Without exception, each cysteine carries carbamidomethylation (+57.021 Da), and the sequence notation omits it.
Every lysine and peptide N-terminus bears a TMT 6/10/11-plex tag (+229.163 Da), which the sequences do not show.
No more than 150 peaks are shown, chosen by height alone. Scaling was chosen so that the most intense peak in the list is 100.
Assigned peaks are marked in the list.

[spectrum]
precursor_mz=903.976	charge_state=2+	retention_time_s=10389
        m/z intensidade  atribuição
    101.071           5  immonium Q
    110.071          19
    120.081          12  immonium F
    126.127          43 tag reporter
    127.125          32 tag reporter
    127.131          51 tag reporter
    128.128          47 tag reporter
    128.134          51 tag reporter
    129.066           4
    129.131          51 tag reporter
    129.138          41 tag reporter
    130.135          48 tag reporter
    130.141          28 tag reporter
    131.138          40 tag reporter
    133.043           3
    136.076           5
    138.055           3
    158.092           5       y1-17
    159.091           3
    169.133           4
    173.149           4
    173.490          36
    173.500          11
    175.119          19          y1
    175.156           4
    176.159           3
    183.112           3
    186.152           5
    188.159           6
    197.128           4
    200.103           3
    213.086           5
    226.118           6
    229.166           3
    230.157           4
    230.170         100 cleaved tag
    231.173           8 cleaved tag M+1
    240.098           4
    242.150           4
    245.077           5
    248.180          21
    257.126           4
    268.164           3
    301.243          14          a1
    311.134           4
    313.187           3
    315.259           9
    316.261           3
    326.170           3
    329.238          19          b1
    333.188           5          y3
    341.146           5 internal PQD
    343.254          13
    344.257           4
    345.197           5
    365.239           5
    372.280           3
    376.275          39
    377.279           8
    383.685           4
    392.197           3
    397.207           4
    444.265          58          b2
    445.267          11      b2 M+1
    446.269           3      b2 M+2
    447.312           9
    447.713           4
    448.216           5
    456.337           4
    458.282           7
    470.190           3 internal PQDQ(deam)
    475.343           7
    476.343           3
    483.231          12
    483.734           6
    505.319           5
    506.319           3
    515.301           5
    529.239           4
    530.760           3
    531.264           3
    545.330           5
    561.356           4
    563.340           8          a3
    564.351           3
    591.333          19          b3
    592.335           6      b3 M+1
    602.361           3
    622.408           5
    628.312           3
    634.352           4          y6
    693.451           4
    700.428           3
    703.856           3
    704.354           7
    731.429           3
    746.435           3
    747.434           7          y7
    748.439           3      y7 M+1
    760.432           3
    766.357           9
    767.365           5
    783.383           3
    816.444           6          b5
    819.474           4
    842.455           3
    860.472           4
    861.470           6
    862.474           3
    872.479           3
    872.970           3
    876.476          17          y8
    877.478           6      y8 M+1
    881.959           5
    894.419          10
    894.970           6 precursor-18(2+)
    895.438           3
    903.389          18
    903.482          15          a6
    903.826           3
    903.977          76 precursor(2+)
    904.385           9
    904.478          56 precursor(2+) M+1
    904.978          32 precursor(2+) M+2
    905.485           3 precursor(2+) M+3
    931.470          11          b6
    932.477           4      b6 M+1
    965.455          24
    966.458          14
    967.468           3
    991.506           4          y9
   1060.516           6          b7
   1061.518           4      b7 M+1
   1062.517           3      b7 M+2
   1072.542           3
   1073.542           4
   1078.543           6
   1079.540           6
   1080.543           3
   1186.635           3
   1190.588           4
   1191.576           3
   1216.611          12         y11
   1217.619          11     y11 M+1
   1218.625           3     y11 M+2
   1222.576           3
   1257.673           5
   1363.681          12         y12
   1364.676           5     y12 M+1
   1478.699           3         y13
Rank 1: VDFPQDQ(deam)LSTLTGR
Assignment confidence: confident
Modifications: deamidation on Q7
Molecular formula: C76[13C]4H128N19[15N]O27
Explained intensity: 64%
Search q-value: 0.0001
Observed mass: 1805.937 Da
Order not shown by the fragments: P4-Q5, S9-L11, T12-G13

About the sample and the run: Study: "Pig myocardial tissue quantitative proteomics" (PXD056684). Organism: Sus scrofa domesticus. Recorded for this sample: strain: Large White; material: myocardial tissue. The digesting enzyme was trypsin. Acquisition details: instrument Orbitrap Fusion, fragmentation HCD.